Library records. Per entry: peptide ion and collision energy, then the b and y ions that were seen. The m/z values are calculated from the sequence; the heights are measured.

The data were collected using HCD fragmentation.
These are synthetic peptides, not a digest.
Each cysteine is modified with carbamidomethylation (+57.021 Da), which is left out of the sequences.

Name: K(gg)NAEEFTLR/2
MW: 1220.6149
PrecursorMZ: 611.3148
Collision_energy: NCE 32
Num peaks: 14
175.119 13 y1
288.203 6 y2
357.188 8 b2
389.251 11 y3
428.225 7 b3
536.319 22 y4
557.268 3 b4
665.362 30 y5
686.310 2 b5
794.404 40 y6
833.379 2 b6
865.441 100 y7
979.484 62 y8
1047.510 2 b8

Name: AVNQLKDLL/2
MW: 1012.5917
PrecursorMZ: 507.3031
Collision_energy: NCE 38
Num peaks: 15
132.102 100 y1
171.113 91 b2
245.186 15 y2
285.156 26 b3
360.213 2 y3
385.214 30 b7 2+
413.214 26 b4
488.308 85 y4
526.298 15 b5
601.392 37 y5
654.393 2 b6
729.451 4 y6
769.420 46 b7
843.493 11 y7
882.504 4 b8

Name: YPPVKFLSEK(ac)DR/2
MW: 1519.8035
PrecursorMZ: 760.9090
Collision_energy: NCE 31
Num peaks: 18
175.119 7 y1
261.123 17 b2
358.176 5 b3
457.245 4 b4
460.251 3 y3
532.790 6 y8 2+
582.325 2 y9 2+
589.294 2 y4
630.851 17 y10 2+
676.326 10 y5
679.377 100 y11 2+
732.408 3 b6
789.410 14 y6
936.479 28 y7
1064.573 21 y8
1163.642 10 y9
1260.695 79 y10
1357.747 1 y11

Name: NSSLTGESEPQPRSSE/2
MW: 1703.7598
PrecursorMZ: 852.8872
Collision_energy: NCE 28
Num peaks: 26
202.082 27 b2
289.114 16 b3
402.198 6 b4
478.226 3 y4
503.246 12 b5
560.267 3 b6
575.278 59 y5
652.292 4 y12 2+
689.310 8 b7
703.337 4 y6
708.834 3 y13 2+
735.845 1 b14 2+
752.350 4 y14 2+
776.342 4 b8
779.361 1 b15 2+
795.866 1 y15 2+
800.390 100 y7
905.385 8 b9
929.432 17 y8
1016.464 42 y9
1130.496 6 b11
1145.507 13 y10
1202.528 54 y11
1303.576 56 y12
1416.660 9 y13
1503.692 4 y14

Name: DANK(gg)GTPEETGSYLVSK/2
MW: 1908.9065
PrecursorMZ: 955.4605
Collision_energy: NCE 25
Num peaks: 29
147.113 2 y1
187.071 1 b2
234.145 15 y2
301.114 2 b3
333.213 8 y3
446.297 6 y4
543.252 21 b4
600.274 6 b5
609.361 3 y5
696.393 2 y6
701.321 31 b6
753.414 7 y7
789.358 2 b14 2+
805.407 15 y14 2+
854.462 9 y8
862.429 13 y15 2+
897.947 4 y16 2+
927.417 3 b8
983.504 6 y9
1056.459 4 b9
1112.547 2 y10
1157.507 3 b10
1209.600 100 y11
1301.560 2 b12
1310.647 13 y12
1367.669 41 y13
1464.624 2 b13
1577.708 3 b14
1676.776 4 b15

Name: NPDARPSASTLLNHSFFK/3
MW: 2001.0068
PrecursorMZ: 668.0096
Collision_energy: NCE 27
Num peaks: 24
147.113 43 y1
294.181 29 y2
390.195 14 y6 2+
441.250 14 y3
446.737 29 y7 2+
499.239 29 b10 2+
503.279 14 y8 2+
528.282 43 y4
553.803 14 y9 2+
555.781 29 b11 2+
651.321 14 b6
665.341 43 y5
737.873 14 b14 2+
779.383 100 y6
781.390 29 b15 2+
838.449 86 y15 2+
854.924 14 b16 2+
892.468 86 y7
895.963 57 y16 2+
928.458 43 b17 2+
944.489 43 y17 2+
997.470 43 b10
1005.552 29 y8
1110.554 29 b11